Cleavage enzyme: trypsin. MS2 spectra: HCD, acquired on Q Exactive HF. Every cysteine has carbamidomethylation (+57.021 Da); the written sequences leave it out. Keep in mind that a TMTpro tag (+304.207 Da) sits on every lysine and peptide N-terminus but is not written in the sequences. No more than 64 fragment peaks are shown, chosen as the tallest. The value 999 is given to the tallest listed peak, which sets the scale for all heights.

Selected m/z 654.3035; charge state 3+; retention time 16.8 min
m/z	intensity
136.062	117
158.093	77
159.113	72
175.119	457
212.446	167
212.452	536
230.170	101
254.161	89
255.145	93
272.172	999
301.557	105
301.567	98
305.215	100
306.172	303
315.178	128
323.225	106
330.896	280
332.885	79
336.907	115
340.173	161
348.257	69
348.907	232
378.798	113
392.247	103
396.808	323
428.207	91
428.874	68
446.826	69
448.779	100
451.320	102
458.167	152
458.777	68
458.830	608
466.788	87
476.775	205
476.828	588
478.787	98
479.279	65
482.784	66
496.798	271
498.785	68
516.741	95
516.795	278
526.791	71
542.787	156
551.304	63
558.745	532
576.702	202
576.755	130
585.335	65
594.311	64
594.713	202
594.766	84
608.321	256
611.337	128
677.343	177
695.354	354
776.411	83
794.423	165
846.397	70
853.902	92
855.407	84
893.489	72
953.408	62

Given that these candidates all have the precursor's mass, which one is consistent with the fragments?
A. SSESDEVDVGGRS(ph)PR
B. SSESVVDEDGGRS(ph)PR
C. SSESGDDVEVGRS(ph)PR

Best fit: B
Totals of matched b and y ions: 6 for A, 8 for B and 6 for C.

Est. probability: 99%
Ion assignments: y1-NH3 158.09 | y1 175.12 | y2-H2O 254.16 | y2-NH3 255.15 | y2 272.17 | cleaved tag 305.22 | y6-H3PO4(2+) 306.17 | b1 392.25 | y8-H3PO4(2+) 428.21 | b2 479.28 | b3 608.32 | y6-H3PO4 611.34 | b4-H2O 677.34 | b4 695.35 | b5-H2O 776.41 | b5 794.42 | y8-H3PO4 855.41 | b6 893.49